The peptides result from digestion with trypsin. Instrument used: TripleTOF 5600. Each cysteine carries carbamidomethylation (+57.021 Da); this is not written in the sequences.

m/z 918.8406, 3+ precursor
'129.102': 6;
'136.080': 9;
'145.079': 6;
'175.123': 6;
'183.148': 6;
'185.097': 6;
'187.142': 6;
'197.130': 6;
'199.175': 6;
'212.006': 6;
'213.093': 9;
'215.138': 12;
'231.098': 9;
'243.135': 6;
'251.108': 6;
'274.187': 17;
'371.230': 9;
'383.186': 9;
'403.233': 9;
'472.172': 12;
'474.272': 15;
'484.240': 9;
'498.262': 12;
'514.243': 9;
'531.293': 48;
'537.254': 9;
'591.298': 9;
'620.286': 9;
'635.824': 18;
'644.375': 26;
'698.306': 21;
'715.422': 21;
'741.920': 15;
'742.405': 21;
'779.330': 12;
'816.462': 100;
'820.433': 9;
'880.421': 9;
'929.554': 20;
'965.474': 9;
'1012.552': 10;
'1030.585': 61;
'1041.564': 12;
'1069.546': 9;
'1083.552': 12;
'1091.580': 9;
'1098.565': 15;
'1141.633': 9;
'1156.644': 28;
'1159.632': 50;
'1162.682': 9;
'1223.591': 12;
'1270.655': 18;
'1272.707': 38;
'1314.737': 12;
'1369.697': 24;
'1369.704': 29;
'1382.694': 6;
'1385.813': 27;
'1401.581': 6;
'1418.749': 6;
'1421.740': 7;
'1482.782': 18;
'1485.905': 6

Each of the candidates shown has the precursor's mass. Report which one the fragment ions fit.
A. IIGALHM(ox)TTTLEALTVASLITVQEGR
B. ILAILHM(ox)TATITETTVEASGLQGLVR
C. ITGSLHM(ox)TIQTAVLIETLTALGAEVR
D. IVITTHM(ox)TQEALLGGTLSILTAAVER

Best fit: C

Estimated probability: 0.99
What each peak is:
| m/z | ion |
|---|---|
| 187.142 | a2 |
| 197.130 | b2-H2O |
| 215.138 | b2 |
| 231.098 | internal-ET |
| 243.135 | internal-IE |
| 274.187 | y2 |
| 403.233 | y3 |
| 474.272 | y4 |
| 531.293 | y5 |
| 591.298 | b11-H2O++ |
| 635.824 | b12++ |
| 644.375 | y6 |
| 715.422 | y7 |
| 816.462 | y8 |
| 929.554 | y9 |
| 1030.585 | y10 |
| 1098.565 | b10 |
| 1141.633 | y11-H2O |
| 1159.632 | y11 |
| 1270.655 | b12 |
| 1272.707 | y12 |
| 1369.704 | b13 |
| 1385.813 | y13 |
| 1482.782 | b14 |